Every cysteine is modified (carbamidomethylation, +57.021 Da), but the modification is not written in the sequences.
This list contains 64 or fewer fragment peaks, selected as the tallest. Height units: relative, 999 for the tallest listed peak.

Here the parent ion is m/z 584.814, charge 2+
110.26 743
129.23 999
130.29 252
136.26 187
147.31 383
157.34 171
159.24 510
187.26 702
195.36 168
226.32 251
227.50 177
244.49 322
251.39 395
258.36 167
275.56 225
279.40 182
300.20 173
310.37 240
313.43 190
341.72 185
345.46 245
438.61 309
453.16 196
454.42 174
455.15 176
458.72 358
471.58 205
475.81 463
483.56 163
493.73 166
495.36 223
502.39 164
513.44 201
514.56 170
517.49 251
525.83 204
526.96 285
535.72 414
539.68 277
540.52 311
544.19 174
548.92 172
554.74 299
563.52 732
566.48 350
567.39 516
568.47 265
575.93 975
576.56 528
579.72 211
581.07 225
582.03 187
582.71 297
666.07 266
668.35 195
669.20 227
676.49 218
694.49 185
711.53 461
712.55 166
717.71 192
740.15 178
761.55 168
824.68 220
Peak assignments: 147.31 [y1], 310.37 [y2], 582.71 [y4], 711.53 [y5], 824.68 [y6], 535.72 [y9++], 187.26 [b2], 244.49 [b3], 345.46 [b4], 129.23 [y1-H2O], 226.32 [b3-H2O], 159.24 [a2], 575.93 [precursor-H2O++], 136.26 [immonium Y], 712.55 [y5 13C]
Peptide call: VSGTLETK(carb)YK (fair, 80%)
Measured neutral mass: 1167.613 Da

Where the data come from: The sample analysed here came from Mus musculus. Experimental condition: material: retina; genotype: RhoP23H/WT heterozygous; health: retinitis pigmentosa model (autosomal dominant). Digestion was done with trypsin. Spectra from Orbitrap Fusion Lumos, fragmentation method HCD. Fragment tolerance: 0.5 m/z.